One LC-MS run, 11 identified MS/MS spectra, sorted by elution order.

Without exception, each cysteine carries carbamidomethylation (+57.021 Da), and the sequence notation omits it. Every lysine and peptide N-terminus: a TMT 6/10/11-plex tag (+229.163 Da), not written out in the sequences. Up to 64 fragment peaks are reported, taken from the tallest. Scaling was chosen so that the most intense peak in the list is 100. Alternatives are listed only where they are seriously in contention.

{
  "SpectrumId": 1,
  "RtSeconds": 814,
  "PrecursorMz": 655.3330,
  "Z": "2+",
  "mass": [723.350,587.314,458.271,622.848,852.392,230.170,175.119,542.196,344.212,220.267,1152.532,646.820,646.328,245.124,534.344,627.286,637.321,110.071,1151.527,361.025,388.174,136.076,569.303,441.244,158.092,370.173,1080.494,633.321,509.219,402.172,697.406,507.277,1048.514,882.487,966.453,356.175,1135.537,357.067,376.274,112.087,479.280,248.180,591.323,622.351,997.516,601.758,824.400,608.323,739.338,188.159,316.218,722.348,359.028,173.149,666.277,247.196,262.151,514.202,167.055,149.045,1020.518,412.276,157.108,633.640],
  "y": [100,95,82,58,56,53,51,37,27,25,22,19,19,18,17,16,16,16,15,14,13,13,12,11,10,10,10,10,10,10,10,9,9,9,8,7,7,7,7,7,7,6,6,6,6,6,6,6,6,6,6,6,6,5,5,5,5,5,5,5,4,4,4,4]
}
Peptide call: NYTDEPVSR, probability 0.99
Ion assignments: 175.119: y1; 262.151: y2; 458.271: y4; 587.314: y5; 966.453: y8; 344.212: b1; 507.277: b2; 608.323: b3; 723.350: b4; 852.392: b5; 1048.514: b7; 1135.537: b8; 157.108: y1-H2O; 158.092: y1-NH3; 245.124: y2-NH3; 441.244: y4-NH3; 569.303: y5-H2O; 316.218: a1; 479.280: a2; 824.400: a5; 1020.518: a7; 646.328: precursor-H2O++; 646.820: precursor-NH3++; 112.087: imm. R-NH3; 136.076: imm. Y; 230.170: whole tag

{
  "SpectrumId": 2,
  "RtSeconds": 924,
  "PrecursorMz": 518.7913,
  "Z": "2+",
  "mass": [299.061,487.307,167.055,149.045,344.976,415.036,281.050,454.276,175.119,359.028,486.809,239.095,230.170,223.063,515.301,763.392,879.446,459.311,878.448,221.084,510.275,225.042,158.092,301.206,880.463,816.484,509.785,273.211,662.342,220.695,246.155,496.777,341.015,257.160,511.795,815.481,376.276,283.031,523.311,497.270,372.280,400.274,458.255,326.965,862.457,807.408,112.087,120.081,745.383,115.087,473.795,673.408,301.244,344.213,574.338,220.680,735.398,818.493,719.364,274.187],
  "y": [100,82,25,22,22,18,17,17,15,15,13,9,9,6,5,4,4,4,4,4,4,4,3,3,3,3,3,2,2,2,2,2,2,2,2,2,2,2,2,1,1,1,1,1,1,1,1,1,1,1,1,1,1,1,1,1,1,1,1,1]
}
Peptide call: NNFGTVR, probability 0.90
Ion assignments: 175.119: y1; 274.187: y2; 344.213: b1; 458.255: b2; 662.342: b4; 763.392: b5; 862.457: b6; 158.092: y1-NH3; 257.160: y2-NH3; 745.383: b5-H2O; 735.398: a5; 509.785: precursor-H2O++; 510.275: precursor-NH3++; 112.087: imm. R-NH3; 120.081: imm. F; 230.170: whole tag

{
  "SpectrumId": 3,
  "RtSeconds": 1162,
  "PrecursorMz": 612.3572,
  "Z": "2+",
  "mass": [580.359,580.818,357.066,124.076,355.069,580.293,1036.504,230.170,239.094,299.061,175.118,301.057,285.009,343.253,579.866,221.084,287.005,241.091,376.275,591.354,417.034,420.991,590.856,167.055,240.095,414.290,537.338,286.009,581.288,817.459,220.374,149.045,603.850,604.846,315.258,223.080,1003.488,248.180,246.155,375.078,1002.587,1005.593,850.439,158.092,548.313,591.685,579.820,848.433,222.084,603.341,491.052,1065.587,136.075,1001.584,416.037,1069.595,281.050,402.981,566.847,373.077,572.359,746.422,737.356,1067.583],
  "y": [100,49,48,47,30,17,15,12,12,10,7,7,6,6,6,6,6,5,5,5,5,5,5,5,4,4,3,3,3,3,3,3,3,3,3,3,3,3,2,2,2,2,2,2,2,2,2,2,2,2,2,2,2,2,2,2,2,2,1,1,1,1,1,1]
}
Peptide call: LASAM(ox)EK, probability 0.90
Ion assignments: 376.275: y1; 343.253: b1; 414.290: b2; 572.359: b4; 848.433: b6; 746.422: y5-CH4SO; 817.459: y6-CH4SO; 315.258: a1; 580.359: precursor-CH4SO++; 230.170: whole tag

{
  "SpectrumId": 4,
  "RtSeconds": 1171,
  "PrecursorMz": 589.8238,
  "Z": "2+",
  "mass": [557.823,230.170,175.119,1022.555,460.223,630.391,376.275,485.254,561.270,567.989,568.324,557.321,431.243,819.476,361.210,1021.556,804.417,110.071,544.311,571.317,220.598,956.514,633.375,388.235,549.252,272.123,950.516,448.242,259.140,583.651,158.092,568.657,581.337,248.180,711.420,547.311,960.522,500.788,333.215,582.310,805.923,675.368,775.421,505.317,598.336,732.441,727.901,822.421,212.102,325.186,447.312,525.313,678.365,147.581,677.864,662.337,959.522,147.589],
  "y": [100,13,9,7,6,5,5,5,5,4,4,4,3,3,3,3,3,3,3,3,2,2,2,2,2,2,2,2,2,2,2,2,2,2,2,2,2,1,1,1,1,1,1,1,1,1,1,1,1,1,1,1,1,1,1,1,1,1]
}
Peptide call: GM(ox)DLIQTR, probability 0.90
Ion assignments: 175.119: y1; 630.391: y5; 549.252: b3; 662.337: b4; 775.421: b5; 158.092: y1-NH3; 259.140: y2-NH3; 485.254: b3-CH4SO; 598.336: b4-CH4SO; 711.420: b5-CH4SO; 557.823: precursor-CH4SO++; 230.170: whole tag

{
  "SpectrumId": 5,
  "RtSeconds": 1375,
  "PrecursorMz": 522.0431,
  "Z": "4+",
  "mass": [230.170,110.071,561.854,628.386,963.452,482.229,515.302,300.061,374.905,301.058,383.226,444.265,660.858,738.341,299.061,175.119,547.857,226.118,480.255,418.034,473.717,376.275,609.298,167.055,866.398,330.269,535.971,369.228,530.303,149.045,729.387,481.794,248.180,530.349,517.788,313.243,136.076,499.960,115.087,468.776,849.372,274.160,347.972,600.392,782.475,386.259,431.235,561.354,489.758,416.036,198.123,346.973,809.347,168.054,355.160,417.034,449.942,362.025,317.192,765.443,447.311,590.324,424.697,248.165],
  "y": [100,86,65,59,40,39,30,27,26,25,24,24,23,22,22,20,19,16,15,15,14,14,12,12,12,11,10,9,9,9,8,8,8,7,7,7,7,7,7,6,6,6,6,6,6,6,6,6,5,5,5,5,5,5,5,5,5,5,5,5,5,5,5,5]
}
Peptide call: VDALHKPQEEYAAR, probability 0.99
Ion assignments: 175.119: y1; 317.192: y3; 480.255: y4; 609.298: y5; 738.341: y6; 866.398: y7; 963.452: y8; 482.229: y8++; 660.858: y9++; 729.387: y10++; 444.265: b2; 515.302: b3; 628.386: b4; 765.443: b5; 383.226: b5++; 561.854: b6++; 374.905: b6+++; 449.942: b8+++; 535.971: b10+++; 590.324: b11+++; 849.372: y7-NH3; 424.697: y7-H2O++; 473.717: y8-NH3++; 600.392: a4; 517.788: precursor-NH3++++; 198.123: int(PQ-CO); 226.118: int(PQ); 355.160: int(PQE); 110.071: imm. H; 136.076: imm. Y; 230.170: whole tag

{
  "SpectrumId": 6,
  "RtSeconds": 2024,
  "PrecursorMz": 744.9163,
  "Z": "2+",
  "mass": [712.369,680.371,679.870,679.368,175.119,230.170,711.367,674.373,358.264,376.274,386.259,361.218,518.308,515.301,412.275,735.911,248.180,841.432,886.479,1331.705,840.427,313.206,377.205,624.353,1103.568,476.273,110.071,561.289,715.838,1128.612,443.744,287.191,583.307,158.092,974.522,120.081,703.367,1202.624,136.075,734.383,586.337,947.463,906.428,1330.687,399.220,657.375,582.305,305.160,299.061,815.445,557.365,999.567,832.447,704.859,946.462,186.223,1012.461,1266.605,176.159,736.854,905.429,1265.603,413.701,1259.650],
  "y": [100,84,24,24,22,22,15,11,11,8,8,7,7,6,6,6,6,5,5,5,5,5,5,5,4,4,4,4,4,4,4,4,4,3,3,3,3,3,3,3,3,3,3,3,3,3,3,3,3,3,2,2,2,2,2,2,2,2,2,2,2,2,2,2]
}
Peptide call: GVEAASAALESVR, probability 0.99
Ion assignments: 175.119: y1; 361.218: y3; 832.447: y8; 974.522: y10; 1103.568: y11; 1202.624: y12; 287.191: b1; 386.259: b2; 515.301: b3; 586.337: b4; 657.375: b5; 815.445: b7; 886.479: b8; 999.567: b9; 1128.612: b10; 158.092: y1-NH3; 358.264: a2; 735.911: precursor-H2O++; 230.170: whole tag

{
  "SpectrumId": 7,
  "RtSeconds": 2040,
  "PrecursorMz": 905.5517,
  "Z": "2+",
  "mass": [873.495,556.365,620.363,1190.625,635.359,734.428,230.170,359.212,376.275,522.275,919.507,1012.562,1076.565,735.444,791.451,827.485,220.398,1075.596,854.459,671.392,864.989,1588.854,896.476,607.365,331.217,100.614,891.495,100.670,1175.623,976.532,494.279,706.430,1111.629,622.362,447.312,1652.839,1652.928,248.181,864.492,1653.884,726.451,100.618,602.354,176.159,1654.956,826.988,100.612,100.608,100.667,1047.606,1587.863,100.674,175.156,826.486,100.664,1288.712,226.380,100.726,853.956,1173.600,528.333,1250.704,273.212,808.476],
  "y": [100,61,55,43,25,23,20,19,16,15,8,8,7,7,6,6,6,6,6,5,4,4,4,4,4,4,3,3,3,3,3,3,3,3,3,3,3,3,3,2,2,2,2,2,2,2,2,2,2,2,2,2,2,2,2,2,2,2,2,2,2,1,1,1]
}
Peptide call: EKYEEILAK, probability 0.85
Ion assignments: 376.275: y1; 447.312: y2; 726.451: y8++; 359.212: b1; 1250.704: b6; 331.217: a1; 230.170: whole tag
Probable co-eluting peptide: EYLVGQGVDPM(ox)K, 2+, precursor 905.49. Ions: 522.275: b2; 620.363: y3; 635.359: b3; 734.428: b4; 791.451: b5; 919.507: b6; 976.532: b7; 1075.596: b8; 1076.565: y8; 1175.623: y9; 1190.625: b9; 1288.712: y10

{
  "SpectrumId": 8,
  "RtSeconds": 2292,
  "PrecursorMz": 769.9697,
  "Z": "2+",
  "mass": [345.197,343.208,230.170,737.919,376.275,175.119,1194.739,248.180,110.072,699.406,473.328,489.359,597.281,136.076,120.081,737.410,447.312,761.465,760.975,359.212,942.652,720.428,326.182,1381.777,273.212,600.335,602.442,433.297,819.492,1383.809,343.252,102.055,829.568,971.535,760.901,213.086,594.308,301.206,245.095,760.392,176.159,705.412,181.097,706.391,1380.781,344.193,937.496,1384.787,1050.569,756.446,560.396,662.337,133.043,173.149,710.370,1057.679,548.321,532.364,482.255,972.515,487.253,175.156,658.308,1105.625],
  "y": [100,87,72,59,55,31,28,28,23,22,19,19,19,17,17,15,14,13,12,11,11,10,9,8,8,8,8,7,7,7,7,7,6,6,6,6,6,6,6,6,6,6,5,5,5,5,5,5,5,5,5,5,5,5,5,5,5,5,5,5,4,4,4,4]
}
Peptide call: DHDINLILK, probability 0.99
Ion assignments: 376.275: y1; 489.359: y2; 602.442: y3; 829.568: y5; 942.652: y6; 1057.679: y7; 1194.739: y8; 345.197: b1; 482.255: b2; 597.281: b3; 710.370: b4; 937.496: b6; 1050.569: b7; 110.072: imm. H; 230.170: whole tag

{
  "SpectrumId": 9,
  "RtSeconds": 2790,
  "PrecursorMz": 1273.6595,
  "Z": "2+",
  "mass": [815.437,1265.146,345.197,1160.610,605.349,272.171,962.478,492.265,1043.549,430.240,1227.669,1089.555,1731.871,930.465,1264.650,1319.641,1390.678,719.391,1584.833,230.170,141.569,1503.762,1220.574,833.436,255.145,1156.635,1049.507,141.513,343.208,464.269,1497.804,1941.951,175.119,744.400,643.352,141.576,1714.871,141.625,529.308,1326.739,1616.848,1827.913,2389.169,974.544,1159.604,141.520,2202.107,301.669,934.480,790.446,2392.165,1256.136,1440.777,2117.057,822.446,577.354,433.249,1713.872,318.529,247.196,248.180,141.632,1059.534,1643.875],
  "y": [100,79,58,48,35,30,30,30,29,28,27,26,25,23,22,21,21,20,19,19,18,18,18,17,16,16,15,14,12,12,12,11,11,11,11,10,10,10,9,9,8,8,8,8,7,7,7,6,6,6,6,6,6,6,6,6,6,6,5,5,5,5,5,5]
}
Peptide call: DFLNNESGNVAILDATNVSAPR, probability 0.99
Ion assignments: 175.119: y1; 272.171: y2; 343.208: y3; 430.240: y4; 529.308: y5; 643.352: y6; 744.400: y7; 815.437: y8; 930.465: y9; 1043.549: y10; 1156.635: y11; 1227.669: y12; 1326.739: y13; 1440.777: y14; 1497.804: y15; 1584.833: y16; 1713.872: y17; 1827.913: y18; 1941.951: y19; 2202.107: y21; 345.197: b1; 492.265: b2; 605.349: b3; 719.391: b4; 833.436: b5; 962.478: b6; 1049.507: b7; 1220.574: b9; 1319.641: b10; 1390.678: b11; 1503.762: b12; 1616.848: b13; 1731.871: b14; 2117.057: b18; 255.145: y2-NH3; 464.269: a2; 577.354: a3; 934.480: a6; 1264.650: precursor-H2O++; 1265.146: precursor-NH3++; 230.170: whole tag; 1714.871: y17 iso1

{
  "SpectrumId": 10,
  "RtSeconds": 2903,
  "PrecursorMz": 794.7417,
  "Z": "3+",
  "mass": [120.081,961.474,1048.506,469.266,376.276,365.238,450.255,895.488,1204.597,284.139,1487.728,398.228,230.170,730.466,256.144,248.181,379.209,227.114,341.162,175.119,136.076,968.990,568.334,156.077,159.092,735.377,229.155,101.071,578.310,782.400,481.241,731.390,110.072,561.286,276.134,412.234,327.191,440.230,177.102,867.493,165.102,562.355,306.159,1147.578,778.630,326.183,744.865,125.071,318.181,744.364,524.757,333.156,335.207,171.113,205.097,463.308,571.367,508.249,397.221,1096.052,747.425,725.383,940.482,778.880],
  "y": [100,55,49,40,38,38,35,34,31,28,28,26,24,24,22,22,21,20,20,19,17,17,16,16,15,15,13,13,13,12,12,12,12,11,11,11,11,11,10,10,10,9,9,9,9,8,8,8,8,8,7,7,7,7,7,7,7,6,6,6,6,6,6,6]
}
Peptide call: LGFQGYPWGVSPENLEGFR, probability 0.99
Ion assignments: 175.119: y1; 379.209: y3; 508.249: y4; 735.377: y6; 961.474: y8; 481.241: y8++; 1048.506: y9; 524.757: y9++; 1147.578: y10; 1204.597: y11; 1487.728: y13; 744.364: y13++; 895.488: b6; 867.493: a6; 333.156: int(GFQ); 341.162: int(PWG); 440.230: int(PWGV); 101.071: imm. Q; 120.081: imm. F; 136.076: imm. Y; 159.092: imm. W; 230.170: whole tag; 744.865: y13++ iso1

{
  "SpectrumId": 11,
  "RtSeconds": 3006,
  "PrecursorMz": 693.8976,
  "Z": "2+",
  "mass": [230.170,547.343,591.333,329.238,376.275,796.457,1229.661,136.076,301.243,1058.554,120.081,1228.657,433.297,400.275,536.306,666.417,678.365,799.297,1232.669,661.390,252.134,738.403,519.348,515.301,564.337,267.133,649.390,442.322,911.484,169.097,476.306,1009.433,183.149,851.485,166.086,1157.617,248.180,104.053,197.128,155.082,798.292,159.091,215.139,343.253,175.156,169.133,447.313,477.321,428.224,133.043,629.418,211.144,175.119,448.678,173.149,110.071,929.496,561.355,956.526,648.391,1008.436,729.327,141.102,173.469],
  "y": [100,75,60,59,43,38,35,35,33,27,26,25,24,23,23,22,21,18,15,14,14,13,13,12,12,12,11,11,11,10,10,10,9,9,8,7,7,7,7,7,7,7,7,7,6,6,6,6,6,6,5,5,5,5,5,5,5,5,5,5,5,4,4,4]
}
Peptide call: VFDFICK, probability 0.99
Ion assignments: 376.275: y1; 536.306: y2; 649.390: y3; 796.457: y4; 911.484: y5; 1058.554: y6; 329.238: b1; 476.306: b2; 591.333: b3; 738.403: b4; 851.485: b5; 301.243: a1; 120.081: imm. F; 133.043: imm. C(cam); 230.170: whole tag

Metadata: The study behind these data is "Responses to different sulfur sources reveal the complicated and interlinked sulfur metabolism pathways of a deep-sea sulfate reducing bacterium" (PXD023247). The sample was taken from Oceanidesulfovibrio marinus. A sulfate-reducing bacterium isolated from deep-sea cold seep sediment was grown in sulfate-reducing medium with different added sulfur sources (sulfate, thiosulfate, sulfite, sulfide) or incubated in situ at a cold seep versus the laboratory, and its proteome was compared by TMT-labelled quantitative proteomics. The runs are high-pH reverse-phase fractions of a pooled TMT-labelled peptide mixture. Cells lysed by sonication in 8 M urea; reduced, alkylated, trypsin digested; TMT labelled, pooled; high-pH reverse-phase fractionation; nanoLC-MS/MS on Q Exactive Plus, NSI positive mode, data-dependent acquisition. The sample: run type: fraction series; strain: CS1; material: cells. The digesting enzyme was trypsin. Mass spectrometer: Q Exactive Plus. Fragmentation method: HCD.